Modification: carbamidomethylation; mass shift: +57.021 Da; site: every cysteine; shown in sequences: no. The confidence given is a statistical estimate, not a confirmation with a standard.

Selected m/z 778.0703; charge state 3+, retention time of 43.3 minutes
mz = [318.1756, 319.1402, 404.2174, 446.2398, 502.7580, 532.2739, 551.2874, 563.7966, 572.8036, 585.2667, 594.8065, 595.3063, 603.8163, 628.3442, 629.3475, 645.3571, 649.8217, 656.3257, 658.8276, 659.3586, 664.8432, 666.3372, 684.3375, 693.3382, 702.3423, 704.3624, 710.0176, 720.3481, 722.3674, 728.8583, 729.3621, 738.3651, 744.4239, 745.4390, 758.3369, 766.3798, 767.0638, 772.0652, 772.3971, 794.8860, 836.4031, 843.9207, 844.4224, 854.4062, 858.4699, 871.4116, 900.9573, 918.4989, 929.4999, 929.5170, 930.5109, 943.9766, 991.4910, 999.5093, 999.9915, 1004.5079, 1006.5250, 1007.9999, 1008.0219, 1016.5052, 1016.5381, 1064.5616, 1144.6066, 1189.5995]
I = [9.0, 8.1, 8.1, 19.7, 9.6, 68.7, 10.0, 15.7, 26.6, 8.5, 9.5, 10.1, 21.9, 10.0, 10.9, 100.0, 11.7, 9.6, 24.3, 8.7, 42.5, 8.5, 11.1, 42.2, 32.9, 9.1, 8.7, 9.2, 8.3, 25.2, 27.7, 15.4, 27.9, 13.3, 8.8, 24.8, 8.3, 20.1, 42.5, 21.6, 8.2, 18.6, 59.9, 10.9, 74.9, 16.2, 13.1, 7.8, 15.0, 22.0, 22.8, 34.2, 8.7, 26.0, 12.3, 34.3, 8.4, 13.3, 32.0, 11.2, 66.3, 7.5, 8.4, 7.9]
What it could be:
- GFIQSLKDDPSQSANVLGEAQK, probability 99%
Elemental formula: C100H162N28O36
Calculated monoisotopic mass: 2331.1707 Da
Precursor mass error: +7.9 ppm
Explained intensity: 75%
Bond coverage: 14 of 21
Protein: Immunoglobulin G-binding protein A (spa, P38507)
Residues whose order the peaks leave open: G1-F2, S5-L6, K7-D8, G18-K22
Fragment assignments:
318.1756: b3
446.2398: b4
502.7580: b9(2+)
532.2739: y5
551.2874: b10(2+)
563.7966: y11-18(2+)
572.8036: y11(2+)
585.2667: int PSQSAN
594.8065: b11(2+)
595.3063: b11(2+) 13C
628.3442: b6-18
645.3571: y6
649.8217: b12-18(2+)
656.3257: y13-17(2+)
658.8276: b12(2+)
664.8432: y13(2+)
693.3382: b13-18(2+)
702.3423: b13(2+)
722.3674: y14(2+)
728.8583: b14-18(2+)
729.3621: b14-17(2+)
744.4239: y7
772.0652: parent-18(3+)
772.3971: parent-17(3+)
794.8860: b15(2+)
843.9207: y16(2+)
844.4224: b16(2+)
858.4699: y8
900.9573: b17(2+)
929.4999: y9
943.9766: y18(2+)
999.5093: y10-17
1004.5079: b9
1007.9999: y19(2+)
1016.5381: y10
1064.5616: y20(2+)
1144.6066: y11

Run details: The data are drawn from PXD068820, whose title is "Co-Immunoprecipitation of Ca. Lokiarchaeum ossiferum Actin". The biological source of the sample is Candidatus Lokiarchaeum ossiferum. The sample: material: formaldehyde-crosslinked cell lysate; treatment: anti-Lokiactin antibody pull-down; extract: immunoprecipitation, on-bead digest. Protein cleavage by trypsin. MS/MS acquired on timsTOF HT.